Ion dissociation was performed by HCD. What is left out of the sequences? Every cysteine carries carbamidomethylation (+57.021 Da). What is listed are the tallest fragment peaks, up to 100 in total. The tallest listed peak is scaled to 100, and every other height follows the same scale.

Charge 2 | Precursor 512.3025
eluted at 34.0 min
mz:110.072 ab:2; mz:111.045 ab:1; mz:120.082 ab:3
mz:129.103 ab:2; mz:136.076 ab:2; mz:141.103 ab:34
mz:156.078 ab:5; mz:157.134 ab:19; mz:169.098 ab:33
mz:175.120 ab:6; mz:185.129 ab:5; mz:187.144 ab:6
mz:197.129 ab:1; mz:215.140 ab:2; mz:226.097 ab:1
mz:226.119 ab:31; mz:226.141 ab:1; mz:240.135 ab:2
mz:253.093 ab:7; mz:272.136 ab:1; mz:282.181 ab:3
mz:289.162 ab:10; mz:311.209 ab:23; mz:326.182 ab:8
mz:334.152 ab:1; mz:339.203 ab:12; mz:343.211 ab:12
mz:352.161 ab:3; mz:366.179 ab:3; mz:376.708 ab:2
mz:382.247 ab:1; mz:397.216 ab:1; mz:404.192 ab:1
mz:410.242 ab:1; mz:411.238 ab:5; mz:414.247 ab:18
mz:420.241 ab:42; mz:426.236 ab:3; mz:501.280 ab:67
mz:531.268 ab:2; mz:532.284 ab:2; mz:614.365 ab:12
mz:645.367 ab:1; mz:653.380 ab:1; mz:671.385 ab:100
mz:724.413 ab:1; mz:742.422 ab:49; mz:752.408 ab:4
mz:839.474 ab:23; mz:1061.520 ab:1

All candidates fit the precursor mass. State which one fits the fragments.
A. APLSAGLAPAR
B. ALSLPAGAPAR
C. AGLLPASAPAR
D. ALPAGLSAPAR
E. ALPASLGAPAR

Pick D, ALPAGLSAPAR. Compare the matched b and y ions: 6 for A, 6 for B, 4 for C, 12 for D and 9 for E.

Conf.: confident
Fragment ions:
m/z 175.120: y1+
m/z 343.211: y3+
m/z 414.247: y4+
m/z 501.280: y5+
m/z 614.365: y6+
m/z 671.385: y7+
m/z 742.422: y8+
m/z 839.474: y9+
m/z 420.241: y9++
m/z 185.129: b2+
m/z 282.181: b3+
m/z 410.242: b5+
m/z 326.182: y3-NH3+
m/z 397.216: y4-NH3+
m/z 653.380: y7-H2O+
m/z 724.413: y8-H2O+
m/z 411.238: y9-H2O++
m/z 157.134: a2+
m/z 382.247: a5+
m/z 141.103: int(PA-CO)
m/z 169.098: int(PA)
m/z 226.119: int(PAG)
m/z 240.135: int(APA)
m/z 339.203: int(LPAG)
m/z 426.236: int(PAGLS)